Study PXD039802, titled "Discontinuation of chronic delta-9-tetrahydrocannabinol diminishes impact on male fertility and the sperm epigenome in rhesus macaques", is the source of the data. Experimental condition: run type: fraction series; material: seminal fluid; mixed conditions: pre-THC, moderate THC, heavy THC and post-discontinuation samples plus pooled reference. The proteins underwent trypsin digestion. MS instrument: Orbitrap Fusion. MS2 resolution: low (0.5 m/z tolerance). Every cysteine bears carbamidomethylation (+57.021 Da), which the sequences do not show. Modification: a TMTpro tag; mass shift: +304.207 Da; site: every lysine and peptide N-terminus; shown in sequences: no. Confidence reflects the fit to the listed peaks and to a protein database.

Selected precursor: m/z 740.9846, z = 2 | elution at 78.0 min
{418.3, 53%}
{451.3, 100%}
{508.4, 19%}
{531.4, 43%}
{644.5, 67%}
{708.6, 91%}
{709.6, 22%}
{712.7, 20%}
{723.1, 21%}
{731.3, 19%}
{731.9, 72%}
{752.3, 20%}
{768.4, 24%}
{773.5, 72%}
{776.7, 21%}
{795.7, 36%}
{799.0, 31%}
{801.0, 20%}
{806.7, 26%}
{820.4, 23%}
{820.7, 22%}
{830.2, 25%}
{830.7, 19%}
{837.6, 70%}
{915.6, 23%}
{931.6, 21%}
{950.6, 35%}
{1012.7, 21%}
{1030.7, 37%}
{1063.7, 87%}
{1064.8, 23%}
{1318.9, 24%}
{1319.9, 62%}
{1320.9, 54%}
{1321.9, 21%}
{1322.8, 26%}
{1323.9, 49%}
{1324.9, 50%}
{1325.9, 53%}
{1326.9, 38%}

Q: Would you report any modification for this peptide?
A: No modifications to list.

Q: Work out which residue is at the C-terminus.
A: It is lysine (K).

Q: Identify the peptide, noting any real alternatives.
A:
#1 ILIEGTVK - 99%

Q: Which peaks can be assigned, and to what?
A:
* 418.3 = b1
* 451.3 = y1
* 531.4 = b2
* 644.5 = b3
* 708.6 = y4
* 709.6 = y4 isotope
* 731.9 = prec-H2O++
* 773.5 = b4
* 837.6 = y5
* 931.6 = b6
* 950.6 = y6
* 1012.7 = b7-H2O
* 1030.7 = b7
* 1063.7 = y7
* 1064.8 = y7 isotope

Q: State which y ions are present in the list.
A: y1, y4, y5, y6 and y7.

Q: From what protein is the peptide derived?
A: Sodium channel regulatory subunit beta-4 (SCN4B, A0A5F8A459), residues 78 to 85 (other genes whose proteins hold it: 1).

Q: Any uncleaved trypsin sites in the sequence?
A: No.

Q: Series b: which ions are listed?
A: b1, b2, b3, b4, b6 and b7.